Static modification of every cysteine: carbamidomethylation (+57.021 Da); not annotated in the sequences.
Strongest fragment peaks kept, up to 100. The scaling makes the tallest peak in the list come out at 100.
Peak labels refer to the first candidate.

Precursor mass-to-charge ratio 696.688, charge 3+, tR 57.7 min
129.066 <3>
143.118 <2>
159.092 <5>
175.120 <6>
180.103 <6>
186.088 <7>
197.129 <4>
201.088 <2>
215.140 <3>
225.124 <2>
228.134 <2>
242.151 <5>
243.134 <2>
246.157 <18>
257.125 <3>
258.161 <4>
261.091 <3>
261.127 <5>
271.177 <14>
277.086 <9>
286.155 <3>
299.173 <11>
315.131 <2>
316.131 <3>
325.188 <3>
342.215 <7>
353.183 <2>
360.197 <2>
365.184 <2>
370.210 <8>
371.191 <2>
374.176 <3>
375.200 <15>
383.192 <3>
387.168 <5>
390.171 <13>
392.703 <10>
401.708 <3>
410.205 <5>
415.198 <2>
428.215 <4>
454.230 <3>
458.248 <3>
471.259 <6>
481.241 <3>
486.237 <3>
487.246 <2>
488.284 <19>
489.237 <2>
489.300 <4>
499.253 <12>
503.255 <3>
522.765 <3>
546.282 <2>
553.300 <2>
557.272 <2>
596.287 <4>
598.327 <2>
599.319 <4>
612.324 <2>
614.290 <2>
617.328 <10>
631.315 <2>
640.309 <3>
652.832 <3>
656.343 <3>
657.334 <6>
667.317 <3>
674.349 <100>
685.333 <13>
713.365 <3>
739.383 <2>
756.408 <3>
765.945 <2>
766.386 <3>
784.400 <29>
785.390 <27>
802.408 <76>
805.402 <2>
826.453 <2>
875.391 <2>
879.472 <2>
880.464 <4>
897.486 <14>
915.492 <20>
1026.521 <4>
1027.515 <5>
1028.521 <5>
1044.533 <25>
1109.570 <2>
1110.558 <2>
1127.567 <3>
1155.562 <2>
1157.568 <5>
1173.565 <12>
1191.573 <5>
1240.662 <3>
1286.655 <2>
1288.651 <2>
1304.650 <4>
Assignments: 129.066 b2, 159.092 Imm-W, 175.120 y1, 186.088 b3, 201.088 internal AE, 215.140 internal EL-CO, 225.124 internal EL-H2O, 228.134 internal GGL, 242.151 internal LQ, 243.134 internal EL, 246.157 y2, 258.161 internal WV-CO, 261.127 internal LM[Oxidation], 271.177 a4, 277.086 internal M[Oxidation]E, 286.155 internal WV, 299.173 b4, 315.131 internal QGE, 316.131 internal EW, 342.215 a5, 353.183 internal ELQ-H2O, 360.197 internal VLM[Oxidation], 370.210 b5, 371.191 internal ELQ, 375.200 y3, 387.168 internal AEW, 390.171 internal LM[Oxidation]E, 392.703 y7-H2O(2+), 401.708 y7(2+), 415.198 internal EWV, 428.215 internal ELQG, 458.248 y8(2+), 471.259 y4-NH3, 481.241 b6-H2O, 486.237 internal AEWV, 488.284 y4, 489.237 internal VLM[Oxidation]E, 499.253 b6, 503.255 internal LM[Oxidation]EL, 596.287 y10(2+), 599.319 y5-H2O, 617.328 y5, 652.832 y11(2+), 656.343 y6-H2O, 657.334 a7, 667.317 b7-H2O, 674.349 y6, 685.333 b7, 756.408 a8, 766.386 b8-H2O, 784.400 b8, 802.408 y7, 879.472 b9-H2O, 897.486 b9, 915.492 y8, 1026.521 b10-H2O, 1027.515 y9-NH3, 1028.521 y9-NH3 13C, 1044.533 p(2+), 1109.570 b11-CH4SO, 1127.567 y10-CH4SO, 1155.562 b11-H2O, 1173.565 b11, 1191.573 y10, 1240.662 y11-CH4SO, 1286.655 b12, 1304.650 y11
Putative IDs: {"AGGLAEWVLM[Oxidation]ELQGEIEAR": 0.99}
Theoretical neutral mass: 2087.0357 Da
Share of listed intensity explained: 84%
Backbone bonds with an ion: 16 of 18
Organism: Homo sapiens
Observed mass: 2087.042 Da

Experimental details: The sample comes from Homo sapiens. Proteolysis: trypsin. MS/MS fragmentation: HCD.